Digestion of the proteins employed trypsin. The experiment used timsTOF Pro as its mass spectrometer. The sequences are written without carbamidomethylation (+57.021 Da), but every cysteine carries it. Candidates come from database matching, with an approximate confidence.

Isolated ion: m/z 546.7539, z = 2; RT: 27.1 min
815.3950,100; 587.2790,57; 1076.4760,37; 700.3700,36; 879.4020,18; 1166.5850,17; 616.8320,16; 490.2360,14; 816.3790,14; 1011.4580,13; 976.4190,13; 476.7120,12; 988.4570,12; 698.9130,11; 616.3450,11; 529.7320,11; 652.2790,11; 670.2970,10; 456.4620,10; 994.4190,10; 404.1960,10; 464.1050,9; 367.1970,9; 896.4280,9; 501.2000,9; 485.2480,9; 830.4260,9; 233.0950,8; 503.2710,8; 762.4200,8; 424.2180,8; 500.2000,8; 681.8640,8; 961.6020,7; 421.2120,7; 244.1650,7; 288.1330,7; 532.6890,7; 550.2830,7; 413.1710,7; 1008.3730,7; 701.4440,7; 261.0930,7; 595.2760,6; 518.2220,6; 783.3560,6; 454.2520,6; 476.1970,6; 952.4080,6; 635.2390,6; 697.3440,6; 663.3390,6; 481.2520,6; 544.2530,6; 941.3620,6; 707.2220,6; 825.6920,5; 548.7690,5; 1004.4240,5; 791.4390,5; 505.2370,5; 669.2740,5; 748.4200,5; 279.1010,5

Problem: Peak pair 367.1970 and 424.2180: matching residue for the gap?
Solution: The spacing comes out at 57.0210. That corresponds to glycine (G), residue mass 57.0215.

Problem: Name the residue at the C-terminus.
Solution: Lysine, i.e. K.

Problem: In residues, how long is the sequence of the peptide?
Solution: 9 residues.

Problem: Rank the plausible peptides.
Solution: NYDLYGGYK (0.99)

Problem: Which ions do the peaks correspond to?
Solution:
mz,ion
367.1970,y3
424.2180,y4
587.2790,y5
700.3700,y6
815.3950,y7